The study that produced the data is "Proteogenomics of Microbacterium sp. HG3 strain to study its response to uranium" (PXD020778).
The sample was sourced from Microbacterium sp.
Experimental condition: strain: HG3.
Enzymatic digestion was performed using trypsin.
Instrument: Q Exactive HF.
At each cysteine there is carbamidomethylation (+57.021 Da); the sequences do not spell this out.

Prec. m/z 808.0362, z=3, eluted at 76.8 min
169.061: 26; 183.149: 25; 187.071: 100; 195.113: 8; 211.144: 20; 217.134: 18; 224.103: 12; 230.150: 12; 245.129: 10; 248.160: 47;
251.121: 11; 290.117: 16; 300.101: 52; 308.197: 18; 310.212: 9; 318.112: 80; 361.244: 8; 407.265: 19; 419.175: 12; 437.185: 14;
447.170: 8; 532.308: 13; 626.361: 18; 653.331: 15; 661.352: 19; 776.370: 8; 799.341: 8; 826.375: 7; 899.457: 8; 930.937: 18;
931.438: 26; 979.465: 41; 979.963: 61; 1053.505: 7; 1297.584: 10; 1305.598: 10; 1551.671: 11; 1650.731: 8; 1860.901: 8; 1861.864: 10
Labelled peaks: 248.16 = y2 | 361.24 = y3 | 532.31 = y5 | 661.35 = y6 | 1305.60 = y11 | 1551.67 = y13 | 1650.73 = y14 | 930.94 = y16^2 | 979.47 = y17^2 | 187.07 = b2 | 318.11 = b3 | 230.15 = y2-18 | 169.06 = b2-18 | 300.10 = b3-18 | 447.17 = b4-18 | 290.12 = a3 | 183.15 = internal PI-28 | 195.11 = internal PP | 211.14 = internal PI | 217.13 = internal FP-28 | 245.13 = internal FP | 308.20 = internal PPI | 310.21 = internal PIV | 407.27 = internal PPIV | 653.33 = internal PPIVMD | 931.44 = y16^2 iso1 | 979.96 = y17^2 iso1
Suggested sequence: EGMFPPIVMDEERDDEGNITK, probability 99%
Modifications: none | Chemical formula: C102H160N26O38S2 | Bonds covered: 11 of 20 | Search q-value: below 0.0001 | Observed mass: 2421.087 Da | Order not shown by the fragments: E1-G2, P6-I7, M9-D10, E11-D15, G17-N18, T20-K21